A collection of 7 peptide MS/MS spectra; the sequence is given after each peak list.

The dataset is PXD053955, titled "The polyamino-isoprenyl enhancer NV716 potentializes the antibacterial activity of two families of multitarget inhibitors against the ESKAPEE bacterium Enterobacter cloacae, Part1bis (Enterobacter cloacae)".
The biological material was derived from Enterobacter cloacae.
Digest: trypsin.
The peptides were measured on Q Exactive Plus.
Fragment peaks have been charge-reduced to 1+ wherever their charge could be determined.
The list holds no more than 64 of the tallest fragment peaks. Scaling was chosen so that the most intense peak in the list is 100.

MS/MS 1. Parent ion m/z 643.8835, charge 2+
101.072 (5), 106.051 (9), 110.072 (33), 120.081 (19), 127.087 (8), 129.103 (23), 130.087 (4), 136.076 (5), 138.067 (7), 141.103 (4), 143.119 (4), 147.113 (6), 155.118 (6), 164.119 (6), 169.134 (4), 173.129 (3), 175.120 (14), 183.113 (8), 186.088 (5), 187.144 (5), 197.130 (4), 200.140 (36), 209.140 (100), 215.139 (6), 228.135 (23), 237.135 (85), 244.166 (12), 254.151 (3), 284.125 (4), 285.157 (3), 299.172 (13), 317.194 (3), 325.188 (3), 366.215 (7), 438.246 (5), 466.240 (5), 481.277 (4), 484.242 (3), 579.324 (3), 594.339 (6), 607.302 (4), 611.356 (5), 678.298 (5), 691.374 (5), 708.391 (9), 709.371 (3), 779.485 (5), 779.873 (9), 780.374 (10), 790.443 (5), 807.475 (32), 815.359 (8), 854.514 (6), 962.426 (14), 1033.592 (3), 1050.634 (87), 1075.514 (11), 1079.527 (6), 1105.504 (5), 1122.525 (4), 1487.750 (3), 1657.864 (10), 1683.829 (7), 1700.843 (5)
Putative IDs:
- HVPVGGGLLNVPK: 0.90
Chemical formula: C59H99N17O15
Identified fragments:
| m/z | ion |
|---|---|
| 110.072 | imm(H) |
| 129.103 | y1-H2O |
| 130.087 | y1-NH3 |
| 147.113 | y1 |
| 169.134 | VP-CO internal |
| 197.130 | VP internal |
| 200.140 | LN-CO internal |
| 209.140 | a2 |
| 228.135 | LN internal |
| 237.135 | b2 |
| 244.166 | y2 |
| 254.151 | PVG internal |
| 285.157 | GGGL internal |
| 481.277 | PVGGGL internal |
| 854.514 | y9 |
| 1050.634 | y11 |

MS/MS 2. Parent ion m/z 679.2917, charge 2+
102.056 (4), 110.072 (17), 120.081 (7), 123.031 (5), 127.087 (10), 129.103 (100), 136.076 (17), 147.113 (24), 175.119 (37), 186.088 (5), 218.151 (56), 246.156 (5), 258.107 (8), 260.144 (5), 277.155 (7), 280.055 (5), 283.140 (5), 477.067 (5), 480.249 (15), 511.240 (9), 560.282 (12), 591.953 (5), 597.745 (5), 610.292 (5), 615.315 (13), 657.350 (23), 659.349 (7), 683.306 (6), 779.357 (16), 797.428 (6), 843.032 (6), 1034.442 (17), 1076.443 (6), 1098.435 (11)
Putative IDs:
- MKGDM[+15.9949]PSDFDAK: 0.90
Chemical formula: C56H88N14O21S2
Identified fragments:
| m/z | ion |
|---|---|
| 120.081 | imm(F) |
| 129.103 | y1-H2O |
| 147.113 | y1 |
| 218.151 | y2 |
| 260.144 | b2 |
| 480.249 | y4 |
| 779.357 | y7 |
| 1034.442 | y10-CH4SO |
| 1076.443 | b10-CH4SO |
| 1098.435 | y10 |

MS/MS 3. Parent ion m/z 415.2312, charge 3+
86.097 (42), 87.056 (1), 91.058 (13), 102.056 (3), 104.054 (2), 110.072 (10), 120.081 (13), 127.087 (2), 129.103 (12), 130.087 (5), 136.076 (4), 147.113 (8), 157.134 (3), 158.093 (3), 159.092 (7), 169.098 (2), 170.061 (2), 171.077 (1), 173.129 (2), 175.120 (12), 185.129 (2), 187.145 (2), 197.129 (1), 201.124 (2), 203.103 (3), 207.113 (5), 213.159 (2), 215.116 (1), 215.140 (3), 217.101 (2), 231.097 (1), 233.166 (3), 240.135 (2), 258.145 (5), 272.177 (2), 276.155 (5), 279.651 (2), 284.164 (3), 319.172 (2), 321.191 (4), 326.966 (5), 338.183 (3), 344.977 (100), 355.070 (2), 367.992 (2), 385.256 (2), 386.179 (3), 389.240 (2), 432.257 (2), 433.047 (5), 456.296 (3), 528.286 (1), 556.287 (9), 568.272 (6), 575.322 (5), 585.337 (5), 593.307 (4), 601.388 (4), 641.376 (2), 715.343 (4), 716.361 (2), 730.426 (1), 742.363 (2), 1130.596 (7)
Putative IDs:
- INRDGIWIEK: 0.99
Chemical formula: C56H90N16O16
Identified fragments:
| m/z | ion |
|---|---|
| 86.097 | imm(L/I) |
| 87.056 | imm(N) |
| 102.056 | imm(E) |
| 129.103 | y1-H2O |
| 130.087 | y1-NH3 |
| 147.113 | y1 |
| 159.092 | imm(W) |
| 258.145 | y2-H2O |
| 276.155 | y2 |
| 279.651 | y4-NH3++ |
| 386.179 | NRD internal |
| 389.240 | y3 |
| 528.286 | a5 |
| 556.287 | b5 |
| 575.322 | y4 |
| 1130.596 | y9 |

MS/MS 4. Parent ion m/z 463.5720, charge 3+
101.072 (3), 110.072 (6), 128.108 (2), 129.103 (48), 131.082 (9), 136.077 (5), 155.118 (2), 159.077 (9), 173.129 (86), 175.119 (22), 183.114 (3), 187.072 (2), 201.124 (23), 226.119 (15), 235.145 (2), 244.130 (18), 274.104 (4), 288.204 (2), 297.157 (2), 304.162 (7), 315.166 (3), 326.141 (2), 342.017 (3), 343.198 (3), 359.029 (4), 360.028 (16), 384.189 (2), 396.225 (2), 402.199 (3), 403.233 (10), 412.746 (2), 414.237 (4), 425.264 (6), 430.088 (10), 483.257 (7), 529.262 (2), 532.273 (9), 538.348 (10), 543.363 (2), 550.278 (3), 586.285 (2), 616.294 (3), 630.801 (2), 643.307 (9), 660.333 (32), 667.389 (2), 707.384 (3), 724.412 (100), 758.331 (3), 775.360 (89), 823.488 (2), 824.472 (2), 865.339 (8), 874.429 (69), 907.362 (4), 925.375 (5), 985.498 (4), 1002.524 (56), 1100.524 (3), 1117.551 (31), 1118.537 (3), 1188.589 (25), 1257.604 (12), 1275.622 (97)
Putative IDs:
- ISADKVDQEVER: 0.99
Chemical formula: C57H97N17O23
Identified fragments:
| m/z | ion |
|---|---|
| 101.072 | imm(Q) |
| 131.082 | SA-CO internal |
| 159.077 | SA internal |
| 173.129 | a2 |
| 175.119 | y1 |
| 183.114 | b2-H2O |
| 187.072 | AD internal |
| 201.124 | b2 |
| 244.130 | DK internal |
| 274.104 | SAD internal |
| 304.162 | y2 |
| 315.166 | ADK internal |
| 343.198 | DKV internal |
| 402.199 | SADK internal |
| 403.233 | y3 |
| 414.237 | ADKV internal |
| 532.273 | y4 |
| 550.278 | y9-H2O++ |
| 586.285 | y10-NH3++ |
| 643.307 | y5-NH3 |
| 660.333 | y5 |
| 758.331 | y6-NH3 |
| 775.360 | y6 |
| 874.429 | y7 |
| 985.498 | y8-NH3 |
| 1002.524 | y8 |
| 1100.524 | y9-NH3 |
| 1117.551 | y9 |
| 1188.589 | y10 |
| 1257.604 | y11-H2O |
| 1275.622 | y11 |

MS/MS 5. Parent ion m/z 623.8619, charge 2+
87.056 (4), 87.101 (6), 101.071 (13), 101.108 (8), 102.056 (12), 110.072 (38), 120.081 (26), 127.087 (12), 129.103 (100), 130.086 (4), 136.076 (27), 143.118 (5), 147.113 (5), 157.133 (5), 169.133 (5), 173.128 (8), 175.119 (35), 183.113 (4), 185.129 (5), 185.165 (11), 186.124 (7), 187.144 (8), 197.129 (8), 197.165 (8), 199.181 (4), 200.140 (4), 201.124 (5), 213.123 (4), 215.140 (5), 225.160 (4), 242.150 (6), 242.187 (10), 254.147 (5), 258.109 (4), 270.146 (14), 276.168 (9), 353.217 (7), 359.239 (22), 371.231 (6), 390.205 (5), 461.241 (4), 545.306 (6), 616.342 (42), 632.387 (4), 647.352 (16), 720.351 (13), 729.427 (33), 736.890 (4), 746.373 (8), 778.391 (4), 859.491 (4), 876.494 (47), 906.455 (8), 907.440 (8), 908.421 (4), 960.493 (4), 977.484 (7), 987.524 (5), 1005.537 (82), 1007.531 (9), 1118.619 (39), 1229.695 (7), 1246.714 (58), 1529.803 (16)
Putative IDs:
- KLEFLAADALR: 0.99
Chemical formula: C57H95N15O16
Identified fragments:
| m/z | ion |
|---|---|
| 101.108 | a1 |
| 102.056 | imm(E) |
| 120.081 | imm(F) |
| 157.133 | LA-CO internal |
| 175.119 | y1 |
| 185.129 | LA internal |
| 225.160 | b2-NH3 |
| 242.187 | b2 |
| 258.109 | AAD internal |
| 353.217 | b3-H2O |
| 359.239 | y3 |
| 371.231 | b3 |
| 390.205 | LEF internal |
| 461.241 | EFLA internal |
| 545.306 | y5 |
| 616.342 | y6 |
| 729.427 | y7 |
| 876.494 | y8 |
| 987.524 | y9-H2O |
| 1005.537 | y9 |
| 1118.619 | y10 |
| 1246.714 | precursor |

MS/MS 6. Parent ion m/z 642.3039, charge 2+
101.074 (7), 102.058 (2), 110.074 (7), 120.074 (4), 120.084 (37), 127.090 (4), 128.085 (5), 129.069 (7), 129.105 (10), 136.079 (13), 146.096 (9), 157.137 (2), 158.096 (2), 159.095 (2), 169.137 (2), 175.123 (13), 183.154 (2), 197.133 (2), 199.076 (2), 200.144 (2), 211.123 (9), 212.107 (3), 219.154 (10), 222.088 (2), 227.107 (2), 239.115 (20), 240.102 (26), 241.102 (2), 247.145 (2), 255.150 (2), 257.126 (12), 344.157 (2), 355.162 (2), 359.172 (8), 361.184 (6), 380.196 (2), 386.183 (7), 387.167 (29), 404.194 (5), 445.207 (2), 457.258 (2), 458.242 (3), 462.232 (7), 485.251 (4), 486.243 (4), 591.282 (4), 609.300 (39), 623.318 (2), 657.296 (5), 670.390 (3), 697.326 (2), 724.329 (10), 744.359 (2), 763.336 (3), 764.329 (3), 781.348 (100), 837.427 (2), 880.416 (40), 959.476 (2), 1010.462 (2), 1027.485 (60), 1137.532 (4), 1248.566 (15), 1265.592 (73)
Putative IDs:
- QQFVGDFTGER: 0.99
Chemical formula: C56H82N16O19
Identified fragments:
| m/z | ion |
|---|---|
| 239.115 | b2-H2O |
| 247.145 | FV internal |
| 257.126 | b2 |
| 344.157 | y3-NH3 |
| 361.184 | y3 |
| 386.183 | b3-H2O |
| 387.167 | b3-NH3 |
| 404.194 | b3 |
| 445.207 | y4-NH3 |
| 462.232 | y4 |
| 485.251 | b4-H2O |
| 609.300 | y5 |
| 657.296 | b6-H2O |
| 724.329 | y6 |
| 763.336 | y7-H2O |
| 764.329 | y7-NH3 |
| 781.348 | y7 |
| 880.416 | y8 |
| 1010.462 | y9-NH3 |
| 1027.485 | y9 |
| 1137.532 | y10-H2O |

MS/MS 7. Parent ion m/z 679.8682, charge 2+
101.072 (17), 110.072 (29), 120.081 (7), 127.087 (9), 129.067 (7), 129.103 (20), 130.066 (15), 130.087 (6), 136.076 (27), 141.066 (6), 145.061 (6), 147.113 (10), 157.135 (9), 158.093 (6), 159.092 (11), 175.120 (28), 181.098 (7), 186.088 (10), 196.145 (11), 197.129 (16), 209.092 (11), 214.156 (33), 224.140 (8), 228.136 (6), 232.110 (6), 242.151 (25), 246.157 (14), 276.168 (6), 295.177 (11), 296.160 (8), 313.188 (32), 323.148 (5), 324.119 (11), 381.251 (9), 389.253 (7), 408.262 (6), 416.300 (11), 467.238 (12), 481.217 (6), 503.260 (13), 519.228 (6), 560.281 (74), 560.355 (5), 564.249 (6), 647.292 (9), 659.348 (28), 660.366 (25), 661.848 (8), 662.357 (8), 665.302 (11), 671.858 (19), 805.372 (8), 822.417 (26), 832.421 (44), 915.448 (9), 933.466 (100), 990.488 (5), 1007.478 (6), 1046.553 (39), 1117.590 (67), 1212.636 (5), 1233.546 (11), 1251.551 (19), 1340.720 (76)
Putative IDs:
- QLAITGDEDRLK: 0.99
Chemical formula: C57H99N17O21
Identified fragments:
| m/z | ion |
|---|---|
| 101.072 | a1 |
| 129.103 | y1-H2O |
| 130.087 | y1-NH3 |
| 147.113 | y1 |
| 214.156 | a2 |
| 224.140 | b2-H2O |
| 242.151 | b2 |
| 295.177 | b3-H2O |
| 296.160 | b3-NH3 |
| 313.188 | b3 |
| 408.262 | b4-H2O |
| 416.300 | y3 |
| 467.238 | y8++ |
| 660.366 | y5 |
| 832.421 | y7 |
| 933.466 | y8 |
| 1046.553 | y9 |
| 1117.590 | y10 |
| 1212.636 | b11 |